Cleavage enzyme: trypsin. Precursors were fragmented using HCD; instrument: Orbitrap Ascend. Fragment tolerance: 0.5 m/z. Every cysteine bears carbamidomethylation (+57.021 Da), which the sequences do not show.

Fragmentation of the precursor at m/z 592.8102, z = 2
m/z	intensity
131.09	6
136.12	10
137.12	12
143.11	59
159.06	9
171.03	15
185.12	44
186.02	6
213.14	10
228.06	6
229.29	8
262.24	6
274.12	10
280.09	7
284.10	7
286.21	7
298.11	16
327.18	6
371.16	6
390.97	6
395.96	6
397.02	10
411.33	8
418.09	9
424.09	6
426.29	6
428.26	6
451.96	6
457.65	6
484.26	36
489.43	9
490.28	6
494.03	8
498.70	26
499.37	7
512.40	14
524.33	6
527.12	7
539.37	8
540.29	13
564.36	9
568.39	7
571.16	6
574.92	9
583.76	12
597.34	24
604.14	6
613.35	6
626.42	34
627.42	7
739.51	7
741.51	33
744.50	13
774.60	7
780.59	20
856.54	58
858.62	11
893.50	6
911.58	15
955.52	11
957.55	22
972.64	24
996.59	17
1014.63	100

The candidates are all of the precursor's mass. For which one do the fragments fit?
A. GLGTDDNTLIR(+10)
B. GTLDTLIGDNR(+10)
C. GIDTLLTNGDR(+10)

Result: A, GLGTDDNTLIR(+10). Totals of matched b and y ions: 15 for A, 4 for B and 6 for C.

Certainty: 99%
Interpreted peaks:
143.11 → a_2
171.03 → b_2
185.12 → y_1
228.06 → b_3
298.11 → y_2
411.33 → y_3
426.29 → b_5-H2O
512.40 → y_4
564.36 → y_10++
583.76 → precursor-H2O++
626.42 → y_5
627.42 → y_5 13C
741.51 → y_6
856.54 → y_7
957.55 → y_8
996.59 → y_9-H2O
1014.63 → y_9